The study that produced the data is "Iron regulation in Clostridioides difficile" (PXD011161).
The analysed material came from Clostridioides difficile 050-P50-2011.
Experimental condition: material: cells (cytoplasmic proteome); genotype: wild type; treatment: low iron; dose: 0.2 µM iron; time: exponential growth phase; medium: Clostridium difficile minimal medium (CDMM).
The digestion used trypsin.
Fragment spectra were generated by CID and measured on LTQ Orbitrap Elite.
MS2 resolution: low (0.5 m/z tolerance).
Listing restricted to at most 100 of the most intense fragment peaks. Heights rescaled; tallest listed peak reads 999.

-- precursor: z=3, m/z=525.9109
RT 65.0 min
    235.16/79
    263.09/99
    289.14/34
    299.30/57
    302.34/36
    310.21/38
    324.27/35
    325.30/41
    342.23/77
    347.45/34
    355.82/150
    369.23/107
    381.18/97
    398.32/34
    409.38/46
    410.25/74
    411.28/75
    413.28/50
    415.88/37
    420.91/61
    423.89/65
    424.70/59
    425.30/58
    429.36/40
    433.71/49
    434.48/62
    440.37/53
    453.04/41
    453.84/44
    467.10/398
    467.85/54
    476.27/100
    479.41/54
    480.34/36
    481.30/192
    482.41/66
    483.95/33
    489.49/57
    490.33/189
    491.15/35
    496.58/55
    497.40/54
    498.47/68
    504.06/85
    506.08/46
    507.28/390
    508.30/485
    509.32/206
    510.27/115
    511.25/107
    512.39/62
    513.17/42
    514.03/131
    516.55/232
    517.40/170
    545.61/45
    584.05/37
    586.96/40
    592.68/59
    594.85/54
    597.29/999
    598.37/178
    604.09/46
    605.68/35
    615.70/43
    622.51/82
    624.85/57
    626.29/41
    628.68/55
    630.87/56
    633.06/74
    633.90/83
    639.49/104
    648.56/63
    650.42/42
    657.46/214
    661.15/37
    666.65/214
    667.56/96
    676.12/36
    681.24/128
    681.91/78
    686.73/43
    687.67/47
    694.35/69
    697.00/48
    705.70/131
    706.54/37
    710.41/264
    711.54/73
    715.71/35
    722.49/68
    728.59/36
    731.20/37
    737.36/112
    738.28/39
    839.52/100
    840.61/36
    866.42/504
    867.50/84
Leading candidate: YVFDPDEISEAYK (0.99)
Mods: none | Theoretical neutral mass: 1574.7141 Da | Matched intensity: 41% | Cleavages seen: 8 of 12 | Protein match: Precursor of the S-layer proteins (slpA, Q183M8) | Protein's organism: Clostridioides difficile | Precursor neutral mass: 1574.711 Da | Order taken from the database: Y1-V2, D4-D6, Y12-K13
Fragment matches: {"y2+": 310.21, "y3+": 381.18, "y4+": 510.27, "y5+": 597.29, "y6+": 710.41, "y6++": 355.82, "y7+": 839.52, "y11++": 657.46, "b2+": 263.09, "b3+": 410.25, "b6+": 737.36, "b6++": 369.23, "b7+": 866.42, "b8++": 490.33, "b11++": 633.90, "b4-H2O+": 507.28, "b8-H2O++": 481.30, "a2+": 235.16, "y6+ iso1": 711.54, "b6+ iso1": 738.28, "y7+ iso1": 840.61, "b7+ iso1": 867.50}